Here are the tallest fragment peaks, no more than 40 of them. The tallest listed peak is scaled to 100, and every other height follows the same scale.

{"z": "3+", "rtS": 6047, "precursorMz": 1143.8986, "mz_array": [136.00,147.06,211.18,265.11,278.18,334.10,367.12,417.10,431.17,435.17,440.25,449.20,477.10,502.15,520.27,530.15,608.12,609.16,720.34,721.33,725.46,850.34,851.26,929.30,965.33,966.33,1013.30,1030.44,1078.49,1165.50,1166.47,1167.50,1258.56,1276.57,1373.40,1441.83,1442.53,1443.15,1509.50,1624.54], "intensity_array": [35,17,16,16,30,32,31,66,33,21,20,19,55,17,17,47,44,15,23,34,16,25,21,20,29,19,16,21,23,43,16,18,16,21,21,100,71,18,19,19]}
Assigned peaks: 147.06 y(1); 278.18 y(2); 477.10 y(4); 608.12 y(5); 721.33 y(6); 850.34 y(7); 965.33 y(8); 1078.49 y(9); 1165.50 y(10); 1509.50 y(13); 1624.54 y(14); 929.30 y(25)+++; 1441.83 y(26)++; 334.10 b(3); 435.17 b(4); 1276.57 y(11)-NH3; 417.10 b(4)-H2O; 530.15 b(5)-H2O; 520.27 a(5); 136.00 imm Y; 609.16 y(5) isotope; 966.33 y(8) isotope; 1166.47 y(10) isotope
Likeliest peptide: VAYTIPITKPTSGFTVEDSEQSLDELMAQMK (0.90)
PTMs: none | Chemical formula: C150H241N35O52S2 | Monoisotopic mass: 3428.6731 Da | Bonds covered: 15 of 30 | From protein: Ubiquitin-like modifier-activating enzyme 5 (uba5, Q3KQ23)

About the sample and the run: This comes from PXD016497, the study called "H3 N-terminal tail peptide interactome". The material is from Xenopus laevis. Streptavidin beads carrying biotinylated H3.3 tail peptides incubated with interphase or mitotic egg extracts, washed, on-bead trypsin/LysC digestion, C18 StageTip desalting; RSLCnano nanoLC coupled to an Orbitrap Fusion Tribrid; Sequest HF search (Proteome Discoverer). Recorded for this sample: material: egg extract; extract: biotinylated H3.3 N-terminal tail peptide pull-down, streptavidin beads. The peptides result from digestion with trypsin. Fragmentation | HCD. Low-resolution MS/MS; allow 0.5 m/z on fragment masses.